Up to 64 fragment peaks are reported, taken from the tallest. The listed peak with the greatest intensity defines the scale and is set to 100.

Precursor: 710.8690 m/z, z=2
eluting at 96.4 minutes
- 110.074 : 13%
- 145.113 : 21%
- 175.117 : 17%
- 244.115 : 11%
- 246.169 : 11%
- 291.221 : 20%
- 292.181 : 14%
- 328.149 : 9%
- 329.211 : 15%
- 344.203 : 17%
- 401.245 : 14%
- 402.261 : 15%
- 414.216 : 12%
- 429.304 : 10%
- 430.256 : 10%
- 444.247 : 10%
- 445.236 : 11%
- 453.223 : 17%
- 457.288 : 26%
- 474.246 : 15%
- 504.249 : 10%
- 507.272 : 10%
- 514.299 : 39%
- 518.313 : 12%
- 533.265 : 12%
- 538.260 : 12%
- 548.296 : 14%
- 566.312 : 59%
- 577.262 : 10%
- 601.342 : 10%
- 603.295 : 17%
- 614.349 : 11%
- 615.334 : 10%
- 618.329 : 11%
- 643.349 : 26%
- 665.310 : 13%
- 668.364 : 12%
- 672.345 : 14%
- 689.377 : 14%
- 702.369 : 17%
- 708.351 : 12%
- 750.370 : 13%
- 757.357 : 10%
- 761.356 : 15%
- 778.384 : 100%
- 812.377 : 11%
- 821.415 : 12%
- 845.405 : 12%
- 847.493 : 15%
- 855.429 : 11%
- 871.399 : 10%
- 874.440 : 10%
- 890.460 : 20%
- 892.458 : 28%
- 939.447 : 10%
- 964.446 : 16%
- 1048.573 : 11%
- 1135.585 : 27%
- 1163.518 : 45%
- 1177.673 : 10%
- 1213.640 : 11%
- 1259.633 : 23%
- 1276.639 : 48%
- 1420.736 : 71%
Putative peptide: [iTRAQ4plex]-LAQADPDIFMR 99%
Modified residues: an iTRAQ 4-plex tag on the N-terminus | Formula: C60[13C]3H101N16[15N]O18S | Monoisotopic mass: 1419.7302 Da | Error: -4.8 ppm | Share of listed intensity explained: 26% | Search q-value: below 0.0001 | Order not shown by the fragments: L1-Q3, A4-D5, P6-D7, F9-M10
Explained peaks: y1 at 175.117; y3 at 453.223; y4 at 566.312; y6 at 778.384; y8 at 964.446; b3 at 457.288; b5 at 643.349; b7 at 855.429; y4-H2O at 548.296; y6-NH3 at 761.356

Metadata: organism=Acidithiobacillus ferrooxidans ATCC 53993. Conditions of this sample: strain: ATCC 53993; material: cells; itraq mix: control (114), adapted to 100 mM CdSO4 (115), 60 min shock in 75 mM CdSO4 (116). Digestion: trypsin. The instrument was TripleTOF 5600.